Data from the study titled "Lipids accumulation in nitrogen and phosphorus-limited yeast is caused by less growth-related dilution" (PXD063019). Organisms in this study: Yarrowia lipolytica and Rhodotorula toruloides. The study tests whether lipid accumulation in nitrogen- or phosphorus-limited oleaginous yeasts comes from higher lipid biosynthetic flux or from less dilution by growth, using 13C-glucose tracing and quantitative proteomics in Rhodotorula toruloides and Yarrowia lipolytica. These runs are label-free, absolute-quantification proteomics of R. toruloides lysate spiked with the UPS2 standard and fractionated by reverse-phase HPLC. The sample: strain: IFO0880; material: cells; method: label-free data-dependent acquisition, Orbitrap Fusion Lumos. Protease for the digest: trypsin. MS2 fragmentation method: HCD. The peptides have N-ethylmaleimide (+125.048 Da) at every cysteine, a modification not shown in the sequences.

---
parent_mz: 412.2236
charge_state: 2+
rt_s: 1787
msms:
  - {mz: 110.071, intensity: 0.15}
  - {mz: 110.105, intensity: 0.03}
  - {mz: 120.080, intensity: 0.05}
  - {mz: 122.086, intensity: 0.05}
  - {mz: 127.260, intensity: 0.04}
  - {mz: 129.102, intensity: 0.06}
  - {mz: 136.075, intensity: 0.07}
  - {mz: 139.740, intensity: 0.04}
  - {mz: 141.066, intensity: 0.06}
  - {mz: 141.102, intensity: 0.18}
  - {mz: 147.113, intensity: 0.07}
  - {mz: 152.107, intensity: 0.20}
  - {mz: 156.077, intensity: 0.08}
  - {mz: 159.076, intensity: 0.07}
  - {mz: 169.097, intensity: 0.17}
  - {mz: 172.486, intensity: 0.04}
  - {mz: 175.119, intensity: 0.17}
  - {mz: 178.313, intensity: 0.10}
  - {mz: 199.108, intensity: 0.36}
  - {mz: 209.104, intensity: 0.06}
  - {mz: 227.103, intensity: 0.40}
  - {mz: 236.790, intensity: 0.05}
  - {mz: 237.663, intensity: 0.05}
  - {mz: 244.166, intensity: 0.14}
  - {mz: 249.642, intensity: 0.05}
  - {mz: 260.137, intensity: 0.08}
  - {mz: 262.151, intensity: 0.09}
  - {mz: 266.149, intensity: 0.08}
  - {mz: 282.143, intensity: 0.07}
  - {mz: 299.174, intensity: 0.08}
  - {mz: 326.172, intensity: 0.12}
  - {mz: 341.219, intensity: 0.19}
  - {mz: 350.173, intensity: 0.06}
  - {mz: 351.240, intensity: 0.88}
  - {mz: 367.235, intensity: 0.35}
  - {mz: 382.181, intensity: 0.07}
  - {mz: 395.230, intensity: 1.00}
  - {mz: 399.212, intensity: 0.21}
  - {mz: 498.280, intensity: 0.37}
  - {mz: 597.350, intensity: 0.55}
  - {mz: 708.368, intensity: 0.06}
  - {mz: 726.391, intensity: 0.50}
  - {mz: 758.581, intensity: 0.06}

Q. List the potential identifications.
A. PEVVHSR
Confidence: very high

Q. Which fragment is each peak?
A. immonium H (110.07), y_1 (175.12), a_2 (199.11), b_2 (227.10), y_4^2 (249.64), y_2 (262.15), y_5^2 (299.17), b_3 (326.17), y_3-17 (382.18), y_3 (399.21), y_4 (498.28), y_5 (597.35), y_6 (726.39)

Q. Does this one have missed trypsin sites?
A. Zero.